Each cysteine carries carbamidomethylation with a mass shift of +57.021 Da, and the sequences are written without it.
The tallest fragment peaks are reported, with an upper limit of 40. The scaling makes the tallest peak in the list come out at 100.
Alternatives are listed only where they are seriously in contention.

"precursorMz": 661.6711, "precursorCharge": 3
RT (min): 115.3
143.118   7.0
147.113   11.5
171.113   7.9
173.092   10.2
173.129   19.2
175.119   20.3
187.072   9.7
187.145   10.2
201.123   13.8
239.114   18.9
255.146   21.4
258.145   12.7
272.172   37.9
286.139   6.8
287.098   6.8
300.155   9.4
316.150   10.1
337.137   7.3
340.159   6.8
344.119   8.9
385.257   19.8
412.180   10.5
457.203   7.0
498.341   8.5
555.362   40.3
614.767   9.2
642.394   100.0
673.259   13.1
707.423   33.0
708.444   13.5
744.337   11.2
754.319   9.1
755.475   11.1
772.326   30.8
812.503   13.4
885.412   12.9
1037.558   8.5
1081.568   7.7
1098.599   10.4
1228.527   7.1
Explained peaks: 175.119 [y1] | 272.172 [y2] | 385.257 [y3] | 498.341 [y4] | 555.362 [y5] | 642.394 [y6] | 755.475 [y7] | 812.503 [y8] | 1098.599 [y11] | 239.114 [b2] | 340.159 [b3] | 673.259 [b6] | 337.137 [b6^2] | 772.326 [b7] | 885.412 [b8] | 1228.527 [b12] | 614.767 [b12^2] | 255.146 [y2-NH3] | 1081.568 [y11-NH3] | 754.319 [b7-H2O] | 744.337 [a7] | 143.118 [int. IG-CO] | 171.113 [int. IG] | 173.129 [int. LS-CO] | 187.072 [int. EG] | 201.123 [int. LS] | 258.145 [int. GLS] | 286.139 [int. EGV] | 287.098 [int. GDN] | 344.119 [int. GDNG]
Rank 1: THTM[Oxidation]EGVIGDNGLSGIIPR
Reliability: 99%
Lower-ranked matches: n/a
PTMs: oxidation on M4 | Formula: C83H139N25O29S | Precursor mass error: +1.2 ppm | Cleavages seen: 13 of 18 | Source protein: Kinesin heavy chain (unc-116, P34540) | Observed mass: 1981.991 Da | Order not fixed by the main ion series: T1-H2, M4-G6, G9-N11

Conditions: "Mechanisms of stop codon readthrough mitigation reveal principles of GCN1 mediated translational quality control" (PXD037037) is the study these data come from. Species listed for the study: Caenorhabditis elegans and Homo sapiens. The proteins had been digested by trypsin. These are HCD spectra acquired on Q Exactive HF.